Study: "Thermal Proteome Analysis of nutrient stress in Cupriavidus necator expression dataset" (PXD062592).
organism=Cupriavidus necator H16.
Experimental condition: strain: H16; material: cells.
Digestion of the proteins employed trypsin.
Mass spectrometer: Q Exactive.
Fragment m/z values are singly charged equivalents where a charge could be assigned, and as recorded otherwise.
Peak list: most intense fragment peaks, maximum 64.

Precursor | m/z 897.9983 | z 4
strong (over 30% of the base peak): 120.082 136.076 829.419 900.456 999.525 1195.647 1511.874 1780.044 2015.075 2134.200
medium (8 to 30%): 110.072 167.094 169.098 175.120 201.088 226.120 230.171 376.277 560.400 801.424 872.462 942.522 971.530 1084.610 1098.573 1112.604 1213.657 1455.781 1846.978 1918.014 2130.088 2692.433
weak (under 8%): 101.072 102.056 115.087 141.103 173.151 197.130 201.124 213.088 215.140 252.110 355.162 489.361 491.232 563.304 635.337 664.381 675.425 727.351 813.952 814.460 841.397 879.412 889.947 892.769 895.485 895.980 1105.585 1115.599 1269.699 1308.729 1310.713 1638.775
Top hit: (tmt)-GQYGH(cam)AVITLEPQEPGK(tmt)GFEFIDAIK(tmt) 0.40
Observed mass: 3587.964 Da
Annotated peaks:
ion	m/z
imm(Q)	101.072
imm(E)	102.056
imm(H)	110.072
imm(F)	120.082
imm(Y)	136.076
int IT-H2O	197.130
int IT	215.140
int PQ	226.120
intact tag	230.171
int GH(cam)	252.110
int EPQ	355.162
y1	376.277
y2	489.361
y3	560.400
b4	635.337
y4	675.425
a5	801.424
b5	829.419
a6	872.462
b6	900.456
a7	971.530
b7	999.525
a8	1084.610
b8	1112.604
b9-H2O	1195.647
b9	1213.657
b10-H2O	1308.729
b11	1455.781
y12	1780.044
y15	2134.200